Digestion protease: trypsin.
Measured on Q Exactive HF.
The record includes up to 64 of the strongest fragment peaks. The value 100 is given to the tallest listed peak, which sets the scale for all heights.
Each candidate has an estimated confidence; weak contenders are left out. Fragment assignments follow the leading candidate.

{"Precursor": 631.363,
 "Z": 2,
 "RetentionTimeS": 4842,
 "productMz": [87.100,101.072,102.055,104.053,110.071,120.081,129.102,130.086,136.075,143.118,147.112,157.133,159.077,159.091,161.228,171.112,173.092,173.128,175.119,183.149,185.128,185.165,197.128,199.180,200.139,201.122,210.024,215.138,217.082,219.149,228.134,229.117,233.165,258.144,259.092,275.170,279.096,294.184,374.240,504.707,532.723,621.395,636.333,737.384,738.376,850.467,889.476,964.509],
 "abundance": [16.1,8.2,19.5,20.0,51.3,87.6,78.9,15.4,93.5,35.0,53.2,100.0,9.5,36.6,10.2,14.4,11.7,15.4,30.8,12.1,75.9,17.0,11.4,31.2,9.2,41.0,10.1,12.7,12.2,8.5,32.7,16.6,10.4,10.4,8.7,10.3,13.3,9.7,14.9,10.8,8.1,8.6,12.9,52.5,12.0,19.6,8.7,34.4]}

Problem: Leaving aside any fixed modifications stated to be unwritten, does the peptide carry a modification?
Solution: No, none.

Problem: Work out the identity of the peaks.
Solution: 147.112 -> y1+, 275.170 -> y2+, 374.240 -> y3+, 636.333 -> y5+, 737.384 -> y6+, 850.467 -> y7+, 964.509 -> y8+, 185.128 -> b2+, 129.102 -> y1-H2O+, 130.086 -> y1-NH3+, 258.144 -> y2-NH3+, 157.133 -> a2+, 101.072 -> immonium Q, 120.081 -> immonium F

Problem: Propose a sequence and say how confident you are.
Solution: ALLNLTDFVQK
Estimated confidence: 99%

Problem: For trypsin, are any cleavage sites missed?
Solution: None present.

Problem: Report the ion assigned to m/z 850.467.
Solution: m/z 850.467 is identified as y7+, representing the last 7 residues (LTDFVQK), charge 1+.